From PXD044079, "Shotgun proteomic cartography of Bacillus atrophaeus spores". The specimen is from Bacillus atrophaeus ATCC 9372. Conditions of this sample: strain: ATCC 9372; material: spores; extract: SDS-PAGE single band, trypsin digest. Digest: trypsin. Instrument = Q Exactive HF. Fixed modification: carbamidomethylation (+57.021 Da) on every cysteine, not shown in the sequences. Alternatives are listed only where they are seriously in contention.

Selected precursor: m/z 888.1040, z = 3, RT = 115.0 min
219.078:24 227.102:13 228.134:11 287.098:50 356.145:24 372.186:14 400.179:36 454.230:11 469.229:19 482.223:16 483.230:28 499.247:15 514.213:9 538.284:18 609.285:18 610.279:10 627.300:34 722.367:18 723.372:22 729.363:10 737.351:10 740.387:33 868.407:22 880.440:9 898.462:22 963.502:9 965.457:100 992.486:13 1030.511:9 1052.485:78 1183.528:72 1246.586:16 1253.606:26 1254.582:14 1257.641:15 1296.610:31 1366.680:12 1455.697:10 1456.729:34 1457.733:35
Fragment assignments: int. MS (219.078), int. PE (227.102), int. NI (228.134), b(3) (287.098), int. PEE (356.145), a(4) (372.186), b(4) (400.179), int. PEEI (469.229), b(5)-17 (482.223), y(8)^2+ (483.230), b(5) (499.247), y(4) (538.284), b(6)-17 (610.279), b(6) (627.300), b(7)-17 (723.372), b(7) (740.387), y(7) (868.407), b(9)-18 (880.440), b(9) (898.462), y(8) (965.457), y(9) (1052.485), y(10) (1183.528), b(12) (1253.606), y(11) (1296.610), b(13) (1366.680)
Shortlist: {"DGNIVQIGTPEEILMSPSNEYVEK": "99%"}
Mods: none | Elemental formula: C115H184N28O42S | Theoretical neutral mass: 2661.2844 Da | Mass error: +2.2 ppm | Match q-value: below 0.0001 | Protein's organism: Bacillus atrophaeus | Observed mass: 2661.290 Da